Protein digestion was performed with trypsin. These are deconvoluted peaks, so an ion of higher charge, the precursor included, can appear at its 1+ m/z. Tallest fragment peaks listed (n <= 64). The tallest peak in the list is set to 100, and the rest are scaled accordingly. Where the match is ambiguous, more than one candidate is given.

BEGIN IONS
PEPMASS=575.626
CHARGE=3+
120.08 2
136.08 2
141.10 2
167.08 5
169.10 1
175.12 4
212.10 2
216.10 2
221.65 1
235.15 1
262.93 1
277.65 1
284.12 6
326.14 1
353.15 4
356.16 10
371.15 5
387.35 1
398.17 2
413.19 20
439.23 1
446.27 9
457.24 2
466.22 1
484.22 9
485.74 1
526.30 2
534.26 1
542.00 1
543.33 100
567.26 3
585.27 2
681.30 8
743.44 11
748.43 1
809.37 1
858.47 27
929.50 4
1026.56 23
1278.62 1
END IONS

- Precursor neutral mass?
  Mass (neutral) 1723.856 Da, computed as (m/z − 1.00728) × 3.

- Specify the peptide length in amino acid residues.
  Length: 17 residues.

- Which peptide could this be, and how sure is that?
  {"[Gln->pyro-Glu]-QMLGATNPADSLPGTIR": "secure"}

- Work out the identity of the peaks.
  141.10 internal PA-28; 169.10 internal PA; 175.12 y1; 212.10 internal NP; 216.10 internal TN; 284.12 internal PAD; 356.16 b3; 371.15 internal PADS; 398.17 internal NPAD; 413.19 b4; 446.27 y4; 457.24 y14^3; 484.22 b5; 526.30 y5-17; 543.33 y5; 567.26 b6-18; 585.27 b6; 681.30 b7-18; 743.44 y7; 858.47 y8; 929.50 y9; 1026.56 y10